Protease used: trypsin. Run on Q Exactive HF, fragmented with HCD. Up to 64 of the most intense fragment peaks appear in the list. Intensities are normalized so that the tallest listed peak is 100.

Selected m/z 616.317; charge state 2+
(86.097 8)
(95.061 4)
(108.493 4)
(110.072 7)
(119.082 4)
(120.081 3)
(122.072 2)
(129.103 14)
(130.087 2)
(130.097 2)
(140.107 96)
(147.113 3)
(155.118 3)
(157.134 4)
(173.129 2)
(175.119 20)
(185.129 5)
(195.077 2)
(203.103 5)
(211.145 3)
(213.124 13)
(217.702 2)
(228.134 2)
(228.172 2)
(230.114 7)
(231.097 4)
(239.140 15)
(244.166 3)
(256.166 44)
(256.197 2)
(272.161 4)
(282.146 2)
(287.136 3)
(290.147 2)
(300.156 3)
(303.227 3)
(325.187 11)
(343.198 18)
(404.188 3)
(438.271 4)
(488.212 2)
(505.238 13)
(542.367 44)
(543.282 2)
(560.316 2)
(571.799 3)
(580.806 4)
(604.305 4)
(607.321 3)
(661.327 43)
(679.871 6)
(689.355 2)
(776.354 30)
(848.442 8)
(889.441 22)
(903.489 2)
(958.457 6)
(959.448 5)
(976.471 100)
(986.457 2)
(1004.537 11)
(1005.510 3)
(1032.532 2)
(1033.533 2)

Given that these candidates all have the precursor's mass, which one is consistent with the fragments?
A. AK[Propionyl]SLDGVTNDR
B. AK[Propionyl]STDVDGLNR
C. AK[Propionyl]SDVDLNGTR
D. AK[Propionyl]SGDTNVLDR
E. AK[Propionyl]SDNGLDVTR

A fits best. Matches among the b and y ions: 12 for A, 6 for B, 7 for C, 7 for D and 6 for E.

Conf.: 0.90
Peak identities:
  86.097 imm. L/I
  175.119 y1+
  228.172 a2+
  239.140 b2-NH3+
  244.166 internal K[Propionyl]S-CO
  256.166 b2+
  272.161 internal K[Propionyl]S
  290.147 y2+
  325.187 b3-H2O+
  343.198 b3+
  404.188 y3+
  438.271 b4-H2O+
  488.212 y4-NH3+
  505.238 y4+
  571.799 y10-H2O++
  580.806 y10++
  604.305 y5+
  661.327 y6+
  776.354 y7+
  889.441 y8+
  958.457 y9-H2O+
  959.448 y9-NH3+
  976.471 y9+